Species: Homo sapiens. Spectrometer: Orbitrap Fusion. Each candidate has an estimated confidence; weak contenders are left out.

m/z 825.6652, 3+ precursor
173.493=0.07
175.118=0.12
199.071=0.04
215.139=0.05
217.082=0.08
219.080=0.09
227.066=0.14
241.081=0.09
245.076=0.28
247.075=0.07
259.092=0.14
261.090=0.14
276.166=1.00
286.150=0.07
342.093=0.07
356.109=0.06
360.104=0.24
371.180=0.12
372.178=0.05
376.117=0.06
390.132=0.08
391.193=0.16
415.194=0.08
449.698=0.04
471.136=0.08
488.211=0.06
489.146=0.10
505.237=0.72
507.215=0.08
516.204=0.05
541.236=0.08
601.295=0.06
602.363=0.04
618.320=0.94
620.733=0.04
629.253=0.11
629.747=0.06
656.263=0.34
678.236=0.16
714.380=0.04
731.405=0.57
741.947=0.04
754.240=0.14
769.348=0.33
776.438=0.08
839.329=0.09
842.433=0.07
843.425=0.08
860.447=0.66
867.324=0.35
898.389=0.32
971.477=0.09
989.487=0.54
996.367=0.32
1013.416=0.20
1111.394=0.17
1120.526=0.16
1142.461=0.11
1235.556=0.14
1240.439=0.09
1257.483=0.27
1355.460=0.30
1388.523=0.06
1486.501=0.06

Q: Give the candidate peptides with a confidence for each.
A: REEGS(ph)DIEDEDMEELLNDTR (confidence 99%)

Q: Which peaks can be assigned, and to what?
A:
* 276.166 = y2
* 618.320 = y5
* 505.237 = y4
* 860.447 = y7
* 731.405 = y6
* 989.487 = y8
* 867.324 = b7
* 656.263 = b6-H3PO4
* 769.348 = b7-H3PO4
* 996.367 = b8
* 898.389 = b8-H3PO4
* 1355.460 = b11
* 245.076 = int. ED
* 1257.483 = b11-H3PO4
* 360.104 = int. DED
* 1013.416 = b9-H3PO4
* 1111.394 = b9
* 1120.526 = y9
* 678.236 = b11++
* 391.193 = y3
* 754.240 = b6
* 259.092 = int. EE
* 1235.556 = y10
* 227.066 = int. ED-H2O
* 261.090 = int. ME
* 175.118 = y1
* 629.253 = b11-H3PO4++
* 1142.461 = b10-H3PO4
* 489.146 = int. EDED
* 241.081 = int. EE-H2O
* 219.080 = int. DM-CO
* 1240.439 = b10
* 971.477 = y8-H2O
* 839.329 = a7
* 415.194 = b3
* 507.215 = b9-H3PO4++
* 390.132 = int. MEE
* 843.425 = y7-NH3
* 217.082 = int. DT
* 541.236 = b5-H3PO4
* 842.433 = y7-H2O
* 286.150 = b2
* 247.075 = int. DM
* 342.093 = int. DED-H2O
* 488.211 = y4-NH3
* 376.117 = int. EDM
* 1388.523 = b12-H3PO4
* 629.747 = b11-H3PO4++ 13C
* 601.295 = y5-NH3
* 1486.501 = b12
* 372.178 = int. EEL
* 199.071 = int. DT-H2O
* 714.380 = y6-NH3
* 449.698 = b8-H3PO4++

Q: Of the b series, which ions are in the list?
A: b2, b3, b6, b7, b8, b9, b10, b11 and b12.